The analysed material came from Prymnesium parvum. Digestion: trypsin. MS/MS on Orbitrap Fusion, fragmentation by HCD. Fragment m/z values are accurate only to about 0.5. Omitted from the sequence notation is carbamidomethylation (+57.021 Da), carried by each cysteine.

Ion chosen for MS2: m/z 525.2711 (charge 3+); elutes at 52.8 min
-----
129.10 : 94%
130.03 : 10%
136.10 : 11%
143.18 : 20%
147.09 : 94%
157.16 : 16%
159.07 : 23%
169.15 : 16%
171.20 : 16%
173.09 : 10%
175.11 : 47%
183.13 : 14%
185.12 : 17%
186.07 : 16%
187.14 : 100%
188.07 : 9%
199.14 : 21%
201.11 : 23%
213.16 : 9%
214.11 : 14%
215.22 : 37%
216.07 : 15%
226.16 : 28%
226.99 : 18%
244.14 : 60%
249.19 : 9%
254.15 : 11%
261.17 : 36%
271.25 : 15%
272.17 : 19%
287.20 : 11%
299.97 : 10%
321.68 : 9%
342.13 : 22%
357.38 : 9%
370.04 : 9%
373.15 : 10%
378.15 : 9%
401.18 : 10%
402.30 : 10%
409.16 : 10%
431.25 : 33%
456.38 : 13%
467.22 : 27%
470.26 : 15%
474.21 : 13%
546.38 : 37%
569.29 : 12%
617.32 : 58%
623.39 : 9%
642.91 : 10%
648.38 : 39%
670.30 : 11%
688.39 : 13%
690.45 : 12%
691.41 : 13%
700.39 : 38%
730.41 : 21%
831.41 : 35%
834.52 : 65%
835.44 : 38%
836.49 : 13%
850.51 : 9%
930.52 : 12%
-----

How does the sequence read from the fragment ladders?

The precursor at m/z 525.2711 with charge 3+ has a neutral mass of 1572.791 Da.

The y-ion series, read from the C-terminus, with a start of 19.018 (water plus a proton):
y1 147.09: +128.07 = K/Q
y2 261.17: +114.08 = N
y4 431.25: +170.08 = a gap that could be A + V, or G + L/I
y5 546.38: +115.13 = D
y6 617.32: +70.94 = A
y7 730.41: +113.09 = L/I
y8 831.41: +101.00 = T
y9 930.52: +99.11 = V
The last y ion falls 643.28 short of MH+, which corresponds to a stretch that the mass alone does not identify

b ions in order from the N-terminus, measured from a proton (1.007):
b2 175.11: +174.10 = possibly S + S
b3 272.17: +97.06 = P
b4 401.18: +129.01 = E

From b 401.18, y 930.52 and the neutral mass: 243.11 = a gap that could be D + K/Q, or E + N, or G + W, or R + S

From these steps alone: [174.10]PE[243.11]VTLAD[170.08]N(K/Q). L stands for leucine or isoleucine, which have the same mass.

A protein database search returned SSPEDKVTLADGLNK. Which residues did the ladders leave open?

174.10 Da is SS, whose residues add up to 174.064.
243.11 Da is DK, whose residues add up to 243.122.
170.08 Da is GL, whose residues add up to 170.106.
The whole peptide comes to 1572.800 Da, against 1572.791 measured.

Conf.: secure, 99%
Explained peaks: y1-H2O (129.10) | y1 (147.09) | b2 (175.11) | a3 (244.14) | b3-H2O (254.15) | y2 (261.17) | b3 (272.17) | a4 (373.15) | b4 (401.18) | y4 (431.25) | b9-H2O++ (470.26) | y5 (546.38) | y6 (617.32) | b13-H2O++ (648.38) | y13++ (700.39) | y7 (730.41) | y8 (831.41) | y9 (930.52)